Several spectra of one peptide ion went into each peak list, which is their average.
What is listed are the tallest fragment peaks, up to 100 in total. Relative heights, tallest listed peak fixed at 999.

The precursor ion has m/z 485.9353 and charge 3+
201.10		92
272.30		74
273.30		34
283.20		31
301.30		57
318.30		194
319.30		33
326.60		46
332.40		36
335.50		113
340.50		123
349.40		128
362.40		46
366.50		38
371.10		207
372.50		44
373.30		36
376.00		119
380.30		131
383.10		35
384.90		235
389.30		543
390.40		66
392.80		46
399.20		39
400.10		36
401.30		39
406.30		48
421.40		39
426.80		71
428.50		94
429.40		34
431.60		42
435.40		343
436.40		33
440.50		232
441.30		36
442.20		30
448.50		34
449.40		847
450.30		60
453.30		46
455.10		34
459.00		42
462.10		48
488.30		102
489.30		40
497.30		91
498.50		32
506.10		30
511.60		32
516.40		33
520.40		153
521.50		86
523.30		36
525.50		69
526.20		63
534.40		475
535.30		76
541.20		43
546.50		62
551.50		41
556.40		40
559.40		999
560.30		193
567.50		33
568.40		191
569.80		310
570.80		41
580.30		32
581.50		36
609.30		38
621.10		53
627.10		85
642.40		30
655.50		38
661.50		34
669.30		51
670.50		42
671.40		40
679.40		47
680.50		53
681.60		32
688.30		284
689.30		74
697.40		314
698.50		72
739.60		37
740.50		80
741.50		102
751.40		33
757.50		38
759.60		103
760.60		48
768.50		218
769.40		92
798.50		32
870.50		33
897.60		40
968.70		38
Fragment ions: y3 at 318.30, y4 at 389.30, y5 at 488.30, y6 at 559.40, y7 at 688.30, y8 at 759.60, b4 at 497.30, b5 at 568.40, b6 at 697.40, b6++ at 349.40, b7 at 768.50, b7++ at 384.90, b8 at 897.60, b8++ at 449.40, b10++ at 534.40, b11++ at 569.80, b12++ at 627.10, b6-H2O at 679.40, b7-H2O++ at 376.00, b8-H2O++ at 440.50, y8++ or b3-H2O at 380.30, y4 M+1 at 390.40, y5 M+1 at 489.30, y6 M+1 at 560.30, y7 M+1 at 689.30, b6 M+1 at 698.50, y8 M+1 at 760.60, b7 M+1 at 769.40
Hits:
- QRLVAEAEAVANGK | 99%
Modifications: none | Formula: C61H106N20O21 | Calculated monoisotopic mass: 1454.7841 Da | Explained intensity: 61% | Organism: Schizosaccharomyces pombe

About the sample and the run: Source species: Schizosaccharomyces pombe. Fragmentation technique: CID. Low-resolution MS/MS; allow 0.5 m/z on fragment masses.